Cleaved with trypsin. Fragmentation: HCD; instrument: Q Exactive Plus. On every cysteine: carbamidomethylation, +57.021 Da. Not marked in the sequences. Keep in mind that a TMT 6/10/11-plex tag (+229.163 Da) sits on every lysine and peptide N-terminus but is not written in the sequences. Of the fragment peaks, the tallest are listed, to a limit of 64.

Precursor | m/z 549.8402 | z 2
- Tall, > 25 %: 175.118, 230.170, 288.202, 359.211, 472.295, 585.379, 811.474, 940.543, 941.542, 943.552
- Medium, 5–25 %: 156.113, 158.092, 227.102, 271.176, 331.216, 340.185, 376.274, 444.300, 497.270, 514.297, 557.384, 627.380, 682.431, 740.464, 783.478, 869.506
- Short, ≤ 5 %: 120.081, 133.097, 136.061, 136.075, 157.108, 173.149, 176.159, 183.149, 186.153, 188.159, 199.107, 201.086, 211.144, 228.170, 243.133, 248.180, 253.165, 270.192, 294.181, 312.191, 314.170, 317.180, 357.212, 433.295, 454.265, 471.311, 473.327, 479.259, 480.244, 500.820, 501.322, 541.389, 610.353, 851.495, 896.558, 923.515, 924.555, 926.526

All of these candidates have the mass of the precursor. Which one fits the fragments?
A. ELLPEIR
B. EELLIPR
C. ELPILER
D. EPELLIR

Result: A, ELLPEIR. Ion matches (b and y): 11 for A, 4 for B, 7 for C and 6 for D.

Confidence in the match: very strong, 99%
Ions assigned:
175.118,y1+ +R
288.202,y2+ +I
514.297,y4+ +PE
627.380,y5+ +L
740.464,y6+ +L
359.211,b1+ +E
472.295,b2+ +L
585.379,b3+ +L
682.431,b4+ +P
811.474,b5+ +E
924.555,b6+ +I
157.108,y1-H2O+
158.092,y1-NH3+
270.192,y2-H2O+
271.176,y2-NH3+
497.270,y4-NH3+
610.353,y5-NH3+
331.216,a1+
444.300,a2+
557.384,a3+
783.478,a5+
896.558,a6+
183.149,internal LP-CO
199.107,internal PE-CO
211.144,internal LP
227.102,internal PE
243.133,internal EI
340.185,internal LPE
230.170,cleaved tag